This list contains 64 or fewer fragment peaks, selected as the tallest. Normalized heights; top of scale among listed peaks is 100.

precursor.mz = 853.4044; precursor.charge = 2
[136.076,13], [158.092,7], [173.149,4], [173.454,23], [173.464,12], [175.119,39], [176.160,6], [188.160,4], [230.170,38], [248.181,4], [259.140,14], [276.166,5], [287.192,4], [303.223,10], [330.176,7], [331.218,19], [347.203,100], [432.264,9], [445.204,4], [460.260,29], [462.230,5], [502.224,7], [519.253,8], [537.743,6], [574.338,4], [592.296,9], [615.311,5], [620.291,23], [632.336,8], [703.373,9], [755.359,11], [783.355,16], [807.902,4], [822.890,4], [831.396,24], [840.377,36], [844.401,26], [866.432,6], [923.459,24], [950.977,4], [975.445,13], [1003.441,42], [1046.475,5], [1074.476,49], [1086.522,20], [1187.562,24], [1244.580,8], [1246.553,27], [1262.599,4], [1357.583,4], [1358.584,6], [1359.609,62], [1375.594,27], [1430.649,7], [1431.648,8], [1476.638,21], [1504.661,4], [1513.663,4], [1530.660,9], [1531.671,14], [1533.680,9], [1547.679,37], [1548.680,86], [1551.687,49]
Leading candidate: [TMT6plex]-TEC[Carbamidomethyl]YGYALGDATR
Confidence in the match: near certain
PTMs: a TMT 6/10/11-plex tag on the N-terminus and carbamidomethylation on C3; Chemical formula: C70[13C]4H113N18[15N]O25S; Theoretical neutral mass: 1704.7980 Da; Error: -2.2 ppm; Intensity explained: 70%; Taxon: Homo sapiens; Precursor neutral mass: 1704.794 Da; Order not fixed by the main ion series: none
Annotation:
136.076	imm(Y)
158.092	y1-NH3
175.119	y1
230.170	cleaved tag
259.140	y2-NH3
276.166	y2
303.223	a1
330.176	y3-NH3
331.218	b1
347.203	y3
432.264	a2
445.204	y4-NH3
460.260	b2
462.230	y4
502.224	y5-NH3
519.253	y5
592.296	a3
615.311	y6-NH3
620.291	b3
632.336	y6
703.373	y7
755.359	a4
783.355	b4
840.377	b5
844.401	prec-H2O++
866.432	y8
923.459	y9
975.445	a6
1003.441	b6
1046.475	a7
1074.476	b7
1086.522	y10
1187.562	b8
1244.580	b9
1246.553	y11
1357.583	y12-H2O
1358.584	y12-H2O isotope
1359.609	b10
1375.594	y12
1430.649	b11
1431.648	b11 isotope

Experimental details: Biological source: Homo sapiens. Sample conditions: material: sperm from semen; clinical group: normal. Cleaved with trypsin. Run on Orbitrap Fusion, fragmented with HCD.